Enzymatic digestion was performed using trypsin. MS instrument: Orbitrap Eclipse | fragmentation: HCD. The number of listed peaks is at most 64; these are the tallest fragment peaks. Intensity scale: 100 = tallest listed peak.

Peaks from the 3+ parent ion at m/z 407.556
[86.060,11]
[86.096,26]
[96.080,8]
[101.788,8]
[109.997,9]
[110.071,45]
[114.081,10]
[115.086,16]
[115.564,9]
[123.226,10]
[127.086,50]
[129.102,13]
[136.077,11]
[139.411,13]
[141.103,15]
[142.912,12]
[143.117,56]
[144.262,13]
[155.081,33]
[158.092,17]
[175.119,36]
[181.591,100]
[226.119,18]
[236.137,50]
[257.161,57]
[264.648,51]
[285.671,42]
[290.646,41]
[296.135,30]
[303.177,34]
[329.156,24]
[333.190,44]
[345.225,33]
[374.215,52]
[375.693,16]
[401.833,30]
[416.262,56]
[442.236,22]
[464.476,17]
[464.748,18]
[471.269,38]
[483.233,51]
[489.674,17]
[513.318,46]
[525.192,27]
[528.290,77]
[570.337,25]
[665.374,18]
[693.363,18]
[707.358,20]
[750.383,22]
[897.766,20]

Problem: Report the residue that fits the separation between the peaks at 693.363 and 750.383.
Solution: Peak-to-peak difference 57.020; matches glycine (G), residue mass 57.021.

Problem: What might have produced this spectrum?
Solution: DGRPGPIGPAGAR
Match probability: 99%

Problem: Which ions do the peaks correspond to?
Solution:
175.119,y1
303.177,y3
374.215,y4
471.269,y5
236.137,y5++
528.290,y6
264.648,y6++
329.156,b3
483.233,b5
290.646,b6++
693.363,b7
750.383,b8
375.693,b8++
158.092,y1-NH3
665.374,a7
226.119,GPA internal
86.096,immonium L/I

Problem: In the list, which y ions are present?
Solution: y1, y3, y4, y5 and y6.

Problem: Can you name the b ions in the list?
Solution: b3, b5, b6, b7 and b8.

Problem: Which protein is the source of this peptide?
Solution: Collagen alpha-2(I) chain (COL1A2, P08123), residues 474 to 486.